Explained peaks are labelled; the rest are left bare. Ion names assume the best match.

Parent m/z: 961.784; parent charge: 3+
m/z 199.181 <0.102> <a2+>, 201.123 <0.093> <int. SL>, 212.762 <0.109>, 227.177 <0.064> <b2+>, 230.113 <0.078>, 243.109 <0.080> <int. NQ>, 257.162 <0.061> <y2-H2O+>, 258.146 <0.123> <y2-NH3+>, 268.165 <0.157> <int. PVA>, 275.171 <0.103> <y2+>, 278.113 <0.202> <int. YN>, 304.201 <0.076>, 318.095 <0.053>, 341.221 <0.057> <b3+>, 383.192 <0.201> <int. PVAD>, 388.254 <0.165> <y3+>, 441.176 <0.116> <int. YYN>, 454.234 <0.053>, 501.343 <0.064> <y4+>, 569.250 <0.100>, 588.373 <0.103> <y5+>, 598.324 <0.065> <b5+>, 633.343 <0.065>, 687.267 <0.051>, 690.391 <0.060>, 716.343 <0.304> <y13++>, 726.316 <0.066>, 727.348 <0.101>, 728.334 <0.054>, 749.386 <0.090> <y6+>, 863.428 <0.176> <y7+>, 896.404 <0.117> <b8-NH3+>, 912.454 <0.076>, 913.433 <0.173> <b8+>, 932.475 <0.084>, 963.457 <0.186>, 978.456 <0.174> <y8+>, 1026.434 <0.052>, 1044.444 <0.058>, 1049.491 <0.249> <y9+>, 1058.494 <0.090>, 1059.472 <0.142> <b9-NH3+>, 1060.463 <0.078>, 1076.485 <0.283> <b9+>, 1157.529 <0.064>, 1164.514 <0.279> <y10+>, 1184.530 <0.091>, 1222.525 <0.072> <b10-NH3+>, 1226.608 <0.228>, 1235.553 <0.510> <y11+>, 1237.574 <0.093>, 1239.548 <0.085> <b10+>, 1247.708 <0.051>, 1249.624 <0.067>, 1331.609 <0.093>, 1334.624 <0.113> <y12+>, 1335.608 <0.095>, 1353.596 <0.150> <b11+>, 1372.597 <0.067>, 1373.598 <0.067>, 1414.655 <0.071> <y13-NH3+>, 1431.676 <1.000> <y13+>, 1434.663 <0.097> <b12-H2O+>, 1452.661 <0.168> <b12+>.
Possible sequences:
1. LLNQEEGEYYNVPVADADNC[+58.0055]SLLQK (confidence 99%)
Elemental formula: C124H191N31O46S | Intensity explained: 71% | Backbone bonds with an ion: 19 of 24 | Measured neutral mass: 2882.330 Da

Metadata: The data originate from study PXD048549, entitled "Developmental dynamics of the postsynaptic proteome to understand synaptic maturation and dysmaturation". The study's record names Callithrix jacchus and Mus musculus. Protein digestion was performed with trypsin. How were the spectra acquired? On Q Exactive HF-X, using HCD.